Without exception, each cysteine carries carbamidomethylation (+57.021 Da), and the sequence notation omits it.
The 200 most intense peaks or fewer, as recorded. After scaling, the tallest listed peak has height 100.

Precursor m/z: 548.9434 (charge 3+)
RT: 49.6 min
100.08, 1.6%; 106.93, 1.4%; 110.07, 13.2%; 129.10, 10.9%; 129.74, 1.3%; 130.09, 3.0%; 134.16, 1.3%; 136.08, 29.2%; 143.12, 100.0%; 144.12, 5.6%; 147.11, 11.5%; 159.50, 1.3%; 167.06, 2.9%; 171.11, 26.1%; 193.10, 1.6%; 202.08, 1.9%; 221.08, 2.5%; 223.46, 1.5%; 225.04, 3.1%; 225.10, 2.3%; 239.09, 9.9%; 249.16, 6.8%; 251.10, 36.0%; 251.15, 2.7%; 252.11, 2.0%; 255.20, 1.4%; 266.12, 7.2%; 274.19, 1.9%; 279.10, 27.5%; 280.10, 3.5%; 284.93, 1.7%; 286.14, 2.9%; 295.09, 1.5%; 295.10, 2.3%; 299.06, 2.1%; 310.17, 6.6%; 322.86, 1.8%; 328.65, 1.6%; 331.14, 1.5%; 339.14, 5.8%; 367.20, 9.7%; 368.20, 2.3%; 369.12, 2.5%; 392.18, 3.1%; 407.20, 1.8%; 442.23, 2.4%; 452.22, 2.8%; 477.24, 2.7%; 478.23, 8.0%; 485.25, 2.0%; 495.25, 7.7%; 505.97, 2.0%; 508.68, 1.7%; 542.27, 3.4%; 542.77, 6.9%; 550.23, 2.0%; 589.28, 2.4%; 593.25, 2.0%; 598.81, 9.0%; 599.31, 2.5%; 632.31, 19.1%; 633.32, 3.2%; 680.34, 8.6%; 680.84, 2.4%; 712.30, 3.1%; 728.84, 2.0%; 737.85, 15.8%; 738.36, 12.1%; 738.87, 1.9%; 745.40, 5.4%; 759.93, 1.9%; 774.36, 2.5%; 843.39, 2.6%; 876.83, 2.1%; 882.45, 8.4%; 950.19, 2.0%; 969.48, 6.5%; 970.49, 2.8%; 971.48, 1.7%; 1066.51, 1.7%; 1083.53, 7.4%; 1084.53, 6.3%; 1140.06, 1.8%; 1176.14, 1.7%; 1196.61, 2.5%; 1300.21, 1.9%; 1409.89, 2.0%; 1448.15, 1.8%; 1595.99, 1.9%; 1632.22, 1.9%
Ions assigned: y1 = 147.11 | y2 = 310.17 | y3 = 367.20 | y4 = 495.25 | y5 = 632.31 | y6 = 745.40 | y7 = 882.45 | y8 = 969.48 | y8++ = 485.25 | y9 = 1083.53 | y9++ = 542.27 | y10 = 1196.61 | y10++ = 598.81 | y11++ = 680.34 | y12++ = 737.85 | b2 = 171.11 | b3 = 286.14 | y1-H2O = 129.10 | y1-NH3 = 130.09 | y4-H2O = 477.24 | y4-NH3 = 478.23 | y9-NH3 = 1066.51 | y12-H2O++ = 728.84 | a2 = 143.12 | int NS = 202.08 | int SH = 225.10 | int DY-CO = 251.10 | int HI = 251.15 | int HQ = 266.12 | int DY = 279.10 | int NSH = 339.14 | int DYI = 392.18 | int INSH = 452.22 | immonium H = 110.07 | immonium Y = 136.08 | a2 isotope = 144.12 | int DY-CO isotope = 252.11 | int DY isotope = 280.10 | y3 isotope = 368.20 | y10++ isotope = 599.31 | y5 isotope = 633.32 | y11++ isotope = 680.84 | y12++ isotope = 738.36 | y8 isotope = 970.49 | y8 2nd isotope = 971.48 | y9 isotope = 1084.53
Best match: AVDYINSHIHQGYK
Reliability: very high
Lower-ranked matches: none
Mods: none | Elemental formula: C74H109N21O22 | Matched intensity: 82% | Bonds covered: 12 of 13 | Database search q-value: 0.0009 | From protein: Alpha-2-HS-glycoprotein (AHSG, A0A5F5Q0V8) | Species: Equus caballus | Peptide ends: one end was not made by the enzyme

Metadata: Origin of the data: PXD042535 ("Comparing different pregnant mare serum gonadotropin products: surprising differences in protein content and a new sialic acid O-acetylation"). Species of origin: Equus caballus. Sample conditions: material: pregnant mare serum gonadotropin product; product: company D. Peptides were produced with trypsin as the protease. Mass spectrometer: Q Exactive.